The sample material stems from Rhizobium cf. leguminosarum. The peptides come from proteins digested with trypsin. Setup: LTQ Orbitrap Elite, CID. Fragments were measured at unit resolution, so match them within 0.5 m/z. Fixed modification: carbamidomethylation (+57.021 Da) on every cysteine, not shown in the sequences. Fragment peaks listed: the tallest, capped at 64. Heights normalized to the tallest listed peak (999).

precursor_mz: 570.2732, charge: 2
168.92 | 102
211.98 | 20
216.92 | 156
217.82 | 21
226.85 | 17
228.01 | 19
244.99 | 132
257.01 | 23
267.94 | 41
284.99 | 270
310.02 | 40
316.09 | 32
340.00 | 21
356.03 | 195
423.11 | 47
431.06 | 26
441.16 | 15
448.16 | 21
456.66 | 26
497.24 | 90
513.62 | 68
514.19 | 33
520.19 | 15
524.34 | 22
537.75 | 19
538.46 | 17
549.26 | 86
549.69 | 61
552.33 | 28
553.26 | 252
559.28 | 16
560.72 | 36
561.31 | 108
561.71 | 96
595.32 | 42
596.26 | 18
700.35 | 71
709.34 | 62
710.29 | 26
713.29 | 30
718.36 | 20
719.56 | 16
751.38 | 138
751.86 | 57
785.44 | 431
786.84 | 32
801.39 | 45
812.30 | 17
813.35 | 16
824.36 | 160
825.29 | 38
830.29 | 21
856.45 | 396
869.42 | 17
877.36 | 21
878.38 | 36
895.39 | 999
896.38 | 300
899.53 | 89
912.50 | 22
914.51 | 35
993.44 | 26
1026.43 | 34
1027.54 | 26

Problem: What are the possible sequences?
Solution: LMADNGDIYK (firm)

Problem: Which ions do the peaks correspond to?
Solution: 244.99 (b2), 310.02 (y2), 316.09 (b3), 423.11 (y3), 431.06 (b4), 448.16 (y8++), 561.31 (parent-H2O++), 595.32 (y5), 596.26 (y5 M+1), 709.34 (y6), 710.29 (y6 M+1), 812.30 (b8-H2O), 824.36 (y7), 825.29 (y7 M+1), 830.29 (b8), 877.36 (y8-H2O), 878.38 (y8-NH3), 895.39 (y8), 896.38 (y8 M+1), 993.44 (b9), 1026.43 (y9), 1027.54 (y9 M+1)

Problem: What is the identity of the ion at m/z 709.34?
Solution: The peak at m/z 709.34 belongs to y6, i.e. the last 6 residues (NGDIYK), charge 1+.

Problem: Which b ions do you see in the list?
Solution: b2, b3, b4, b8 and b9.